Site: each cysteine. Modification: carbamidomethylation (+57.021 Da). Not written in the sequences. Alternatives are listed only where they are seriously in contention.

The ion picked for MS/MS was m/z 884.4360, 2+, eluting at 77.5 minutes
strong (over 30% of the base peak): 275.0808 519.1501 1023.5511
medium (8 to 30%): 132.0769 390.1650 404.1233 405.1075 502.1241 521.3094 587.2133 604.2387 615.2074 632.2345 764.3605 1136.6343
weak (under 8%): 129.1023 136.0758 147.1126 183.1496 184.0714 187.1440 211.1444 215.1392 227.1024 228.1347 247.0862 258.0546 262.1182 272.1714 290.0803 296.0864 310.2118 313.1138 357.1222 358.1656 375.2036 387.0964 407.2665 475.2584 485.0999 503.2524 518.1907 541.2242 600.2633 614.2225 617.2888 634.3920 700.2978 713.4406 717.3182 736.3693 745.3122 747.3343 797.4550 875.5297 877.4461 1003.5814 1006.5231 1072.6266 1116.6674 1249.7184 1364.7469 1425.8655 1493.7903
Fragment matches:
129.1023: y1-H2O
136.0758: imm. Y
147.1126: y1
183.1496: internal-IP-CO
211.1444: internal-IP
227.1024: internal-PE
228.1347: internal-LN
247.0862: a2
258.0546: b2-NH3
262.1182: internal-NF
275.0808: b2
290.0803: internal-CE
375.2036: internal-LNF
387.0964: b3-NH3
390.1650: internal-PEY
404.1233: b3
405.1075: internal-CED
407.2665: y3
502.1241: b4-NH3
503.2524: internal-IPEY
518.1907: internal-CEDL
519.1501: b4
521.3094: y4
604.2387: a5
614.2225: b5-H2O
615.2074: b5-NH3
617.2888: internal-PEYLN
632.2345: b5
634.3920: y5
717.3182: a6
745.3122: b6
764.3605: internal-PEYLNF
797.4550: y6
1006.5231: y8-NH3
1023.5511: y8
1136.6343: y9
1249.7184: y10
1364.7469: y11
1493.7903: y12
Possible sequences:
#1 NCEDLIPEYLNFIK (0.99)
Mods: only the fixed ones; Elemental formula: C80H122N18O25S; Calculated mass: 1766.8549 Da; Precursor error: +1.4 ppm; Bonds covered: 10 of 13; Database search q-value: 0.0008; Measured neutral mass: 1766.857 Da; Peptide ends: one end was not made by the enzyme; Stretches of unproven order: N1-C2, P7-E8, F12-I13

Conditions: The origin of the sample is Psylliodes chrysocephalus. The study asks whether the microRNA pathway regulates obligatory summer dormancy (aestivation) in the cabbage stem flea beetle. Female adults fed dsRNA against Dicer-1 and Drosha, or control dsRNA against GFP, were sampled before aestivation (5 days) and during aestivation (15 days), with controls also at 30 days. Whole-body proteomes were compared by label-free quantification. Conditions of this sample: material: whole body, adult females (pool of 4). Protease used: trypsin. Setup: Q Exactive, HCD.